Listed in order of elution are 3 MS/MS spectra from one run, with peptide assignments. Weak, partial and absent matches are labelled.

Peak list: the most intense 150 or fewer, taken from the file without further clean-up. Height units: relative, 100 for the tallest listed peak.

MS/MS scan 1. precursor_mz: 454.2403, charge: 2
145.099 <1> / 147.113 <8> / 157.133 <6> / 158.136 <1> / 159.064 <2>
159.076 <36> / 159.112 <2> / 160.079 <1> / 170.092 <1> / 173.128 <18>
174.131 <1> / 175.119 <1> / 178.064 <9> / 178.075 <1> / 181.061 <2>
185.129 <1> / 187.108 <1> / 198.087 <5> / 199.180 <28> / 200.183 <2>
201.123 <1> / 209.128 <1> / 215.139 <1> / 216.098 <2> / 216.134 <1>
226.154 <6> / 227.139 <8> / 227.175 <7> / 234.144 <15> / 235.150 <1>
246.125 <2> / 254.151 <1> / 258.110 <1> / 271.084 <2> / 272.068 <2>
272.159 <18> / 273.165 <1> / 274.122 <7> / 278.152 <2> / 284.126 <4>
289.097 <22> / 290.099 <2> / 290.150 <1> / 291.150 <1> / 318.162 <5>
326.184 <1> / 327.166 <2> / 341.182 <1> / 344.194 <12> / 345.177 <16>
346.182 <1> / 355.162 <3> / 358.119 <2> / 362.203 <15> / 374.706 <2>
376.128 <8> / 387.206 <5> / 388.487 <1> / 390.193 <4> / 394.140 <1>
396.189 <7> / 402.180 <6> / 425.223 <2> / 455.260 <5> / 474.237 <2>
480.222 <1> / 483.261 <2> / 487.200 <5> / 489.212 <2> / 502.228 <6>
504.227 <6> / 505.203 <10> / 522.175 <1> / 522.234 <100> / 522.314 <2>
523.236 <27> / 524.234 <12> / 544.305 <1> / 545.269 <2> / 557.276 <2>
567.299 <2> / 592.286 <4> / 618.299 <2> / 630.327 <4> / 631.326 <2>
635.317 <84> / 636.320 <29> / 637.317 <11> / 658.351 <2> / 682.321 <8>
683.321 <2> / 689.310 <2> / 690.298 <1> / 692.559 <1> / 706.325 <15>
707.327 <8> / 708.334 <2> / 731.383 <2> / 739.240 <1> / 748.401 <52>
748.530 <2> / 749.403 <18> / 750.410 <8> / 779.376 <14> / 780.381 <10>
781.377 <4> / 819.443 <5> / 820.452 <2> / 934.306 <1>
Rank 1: SALIC[+57.0215]QSK at M+1
Certainty: confident
Explained intensity: 72%; Precursor neutral mass: 906.466 Da (M+1 peak)
Fragment assignments:
522.234 → y4
635.317 → y5
748.401 → y6
159.076 → b2
636.320 → y5 iso1
199.180 → LI-CO internal
523.236 → y4 iso1
289.097 → C[+57.0215]Q internal
749.403 → y6 iso1
272.159 → b3
345.177 → y3-NH3
234.144 → y2
362.203 → y3
344.194 → y3-H2O
505.203 → y4-NH3
376.128 → C[+57.0215]QS internal
147.113 → y1
750.410 → y6 iso2
227.175 → LI internal
274.122 → IC[+57.0215] internal
157.133 → AL-CO internal
402.180 → IC[+57.0215]Q internal
504.227 → y4-H2O
198.087 → QS-H2O internal
387.206 → LIC[+57.0215] internal
819.443 → y7
318.162 → y5 2+
489.212 → IC[+57.0215]QS internal
374.706 → y6 2+
200.183 → LI-CO internal iso1
290.099 → C[+57.0215]Q internal iso1
545.269 → b5
246.125 → IC[+57.0215]-CO internal
820.452 → y7 iso1
216.098 → QS internal
358.119 → C[+57.0215]QS-H2O internal
346.182 → y3-NH3 iso1
160.079 → b2 iso1
273.165 → b3 iso1
216.134 → y2-H2O
185.129 → AL internal
235.150 → y2 iso1
254.151 → b3-H2O
158.136 → AL-CO internal iso1

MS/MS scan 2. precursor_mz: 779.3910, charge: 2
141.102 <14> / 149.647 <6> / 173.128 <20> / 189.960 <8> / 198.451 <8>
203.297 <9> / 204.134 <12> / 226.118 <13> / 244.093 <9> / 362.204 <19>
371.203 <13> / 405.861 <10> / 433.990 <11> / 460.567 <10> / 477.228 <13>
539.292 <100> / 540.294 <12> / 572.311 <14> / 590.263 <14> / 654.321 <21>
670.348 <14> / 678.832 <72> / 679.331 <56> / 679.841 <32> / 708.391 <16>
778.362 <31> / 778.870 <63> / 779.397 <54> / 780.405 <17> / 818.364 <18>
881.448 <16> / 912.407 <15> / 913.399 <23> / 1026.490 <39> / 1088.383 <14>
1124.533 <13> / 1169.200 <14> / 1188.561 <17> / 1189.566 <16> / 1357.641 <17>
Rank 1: SIPAGSYNIDPAHSK at M+1
Certainty: fairly confident
Explained intensity: 44%; Precursor neutral mass: 1556.767 Da (M+1 peak)
Fragment assignments:
539.292 → y5
678.832 → y13 2+
679.331 → y13 2+ iso1
1026.490 → y9-H2O
654.321 → y6
173.128 → a2
1188.561 → y11
881.448 → y8
1189.566 → y11 iso1
226.118 → PAG internal
371.203 → y3
540.294 → y5 iso1

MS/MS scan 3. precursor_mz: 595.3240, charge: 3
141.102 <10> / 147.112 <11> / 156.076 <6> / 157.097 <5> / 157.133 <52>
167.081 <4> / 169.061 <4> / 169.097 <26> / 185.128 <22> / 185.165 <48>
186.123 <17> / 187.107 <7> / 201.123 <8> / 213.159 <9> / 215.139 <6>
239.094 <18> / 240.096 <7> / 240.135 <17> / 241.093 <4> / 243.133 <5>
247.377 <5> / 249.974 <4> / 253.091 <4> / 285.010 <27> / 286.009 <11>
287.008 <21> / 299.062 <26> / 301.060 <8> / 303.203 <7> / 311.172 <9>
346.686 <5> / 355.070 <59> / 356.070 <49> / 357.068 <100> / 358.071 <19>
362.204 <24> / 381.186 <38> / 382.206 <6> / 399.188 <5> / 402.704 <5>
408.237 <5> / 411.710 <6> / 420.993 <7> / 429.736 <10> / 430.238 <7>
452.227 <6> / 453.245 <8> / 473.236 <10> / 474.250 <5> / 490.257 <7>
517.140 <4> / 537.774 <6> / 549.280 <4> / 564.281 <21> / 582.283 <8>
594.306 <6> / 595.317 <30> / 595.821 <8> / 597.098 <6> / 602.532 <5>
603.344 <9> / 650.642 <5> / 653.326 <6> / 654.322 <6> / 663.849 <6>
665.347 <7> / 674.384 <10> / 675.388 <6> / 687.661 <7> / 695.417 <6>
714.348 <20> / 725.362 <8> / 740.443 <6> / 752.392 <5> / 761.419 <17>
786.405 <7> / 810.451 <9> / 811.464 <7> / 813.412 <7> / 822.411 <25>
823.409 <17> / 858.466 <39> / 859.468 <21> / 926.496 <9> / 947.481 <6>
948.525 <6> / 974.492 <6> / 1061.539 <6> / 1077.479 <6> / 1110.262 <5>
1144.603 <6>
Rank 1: IVNEK[+57.0215]GLDPSAIQGTGK
Certainty: leaning
Precursor neutral mass: 1782.950 Da
Fragment assignments:
185.165 → a2
858.466 → y9
595.317 → precursor 3+
362.204 → y4
859.468 → y9 iso1
186.123 → y2-H2O
761.419 → y8
147.112 → y1
674.384 → y7
473.236 → y5-NH3
429.736 → y9 2+
213.159 → b2
926.496 → b8
603.344 → y6
811.464 → b7
430.238 → y9 2+ iso1
490.257 → y5
786.405 → y15 2+
187.107 → y2-NH3
675.388 → y7 iso1

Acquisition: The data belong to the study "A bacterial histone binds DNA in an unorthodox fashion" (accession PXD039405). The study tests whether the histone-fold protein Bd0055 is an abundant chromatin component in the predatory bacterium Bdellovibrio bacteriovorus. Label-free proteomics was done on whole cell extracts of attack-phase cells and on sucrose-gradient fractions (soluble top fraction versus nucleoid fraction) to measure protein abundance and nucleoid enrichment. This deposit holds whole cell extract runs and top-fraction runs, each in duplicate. Sample details: organism: Bdellovibrio bacteriovorus; material: cells; extract: whole cell extract; method: Q Exactive, HCD, 120 min gradient. The digesting enzyme was trypsin. The technique used to fragment the peptides was HCD.